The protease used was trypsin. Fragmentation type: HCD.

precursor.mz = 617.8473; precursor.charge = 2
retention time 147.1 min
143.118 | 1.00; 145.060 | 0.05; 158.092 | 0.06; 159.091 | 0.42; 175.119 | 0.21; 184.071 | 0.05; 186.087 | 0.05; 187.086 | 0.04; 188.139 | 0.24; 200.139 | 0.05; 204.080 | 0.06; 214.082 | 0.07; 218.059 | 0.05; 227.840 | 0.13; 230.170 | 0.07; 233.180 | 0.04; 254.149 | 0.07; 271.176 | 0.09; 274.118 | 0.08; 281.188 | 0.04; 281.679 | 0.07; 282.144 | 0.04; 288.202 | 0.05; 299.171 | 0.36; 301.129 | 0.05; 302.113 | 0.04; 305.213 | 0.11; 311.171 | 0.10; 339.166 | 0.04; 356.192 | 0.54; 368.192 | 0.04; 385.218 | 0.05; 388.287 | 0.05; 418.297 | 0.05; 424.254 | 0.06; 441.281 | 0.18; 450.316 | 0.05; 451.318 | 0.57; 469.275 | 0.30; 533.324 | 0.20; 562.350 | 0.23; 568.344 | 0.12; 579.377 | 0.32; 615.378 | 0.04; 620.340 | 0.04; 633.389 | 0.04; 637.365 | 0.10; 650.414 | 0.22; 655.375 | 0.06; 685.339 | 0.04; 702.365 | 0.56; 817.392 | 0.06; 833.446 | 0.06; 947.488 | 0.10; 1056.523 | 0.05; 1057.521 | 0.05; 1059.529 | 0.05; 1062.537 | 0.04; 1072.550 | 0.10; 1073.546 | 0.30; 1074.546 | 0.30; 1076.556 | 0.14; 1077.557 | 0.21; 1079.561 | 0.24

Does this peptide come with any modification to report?
Modified: yes (a TMTpro tag on the N-terminus).

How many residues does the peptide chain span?
7 amino acid residues.

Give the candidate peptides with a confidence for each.
1) [TMTpro]-IDWNNIR (99%)

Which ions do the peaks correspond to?
ion	m/z
y1-NH3	158.092
immonium W	159.091
y1	175.119
y2-NH3	271.176
y2	288.202
whole tag	305.213
y3-NH3	385.218
b1	418.297
b2	533.324
y5-NH3	685.339
y5	702.365
y6	817.392
b4	833.446
b5	947.488

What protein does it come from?
Citron Rho-interacting kinase (CIT, O14578), residues 363 to 369.

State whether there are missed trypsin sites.
Zero missed sites.

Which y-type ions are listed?
y1, y2, y5 and y6.